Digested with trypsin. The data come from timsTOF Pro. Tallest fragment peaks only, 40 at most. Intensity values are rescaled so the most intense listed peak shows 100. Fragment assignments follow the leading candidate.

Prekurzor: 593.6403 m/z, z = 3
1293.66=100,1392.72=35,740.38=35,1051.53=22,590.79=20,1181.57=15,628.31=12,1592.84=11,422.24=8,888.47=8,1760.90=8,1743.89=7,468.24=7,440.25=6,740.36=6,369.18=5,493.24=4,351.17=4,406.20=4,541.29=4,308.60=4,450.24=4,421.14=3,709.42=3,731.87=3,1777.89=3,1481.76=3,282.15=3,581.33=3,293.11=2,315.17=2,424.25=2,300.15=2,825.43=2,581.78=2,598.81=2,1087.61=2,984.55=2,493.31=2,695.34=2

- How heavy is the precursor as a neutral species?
  That works out to 1777.899 Da: (m/z − 1.00728) × 3.

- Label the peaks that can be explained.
  b3-H2O at 282.15, internal-EY at 293.11, b3 at 300.15, b4-H2O at 369.18, internal-LEY at 406.20, b5-H2O at 468.24, y5 at 541.29, b6-H2O at 581.33, y10-H2O^2 at 581.78, y10^2 at 590.79, y6 at 628.31, y13-NH3^2 at 731.87, y13^2 at 740.38, y15^2 at 825.43, y8 at 888.47, y9 at 1051.53, y11 at 1293.66, y12 at 1392.72, y14 at 1592.84

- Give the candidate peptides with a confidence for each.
  EGLSVLEYFISTHGAR - 99%

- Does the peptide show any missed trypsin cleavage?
  The peptide contains none.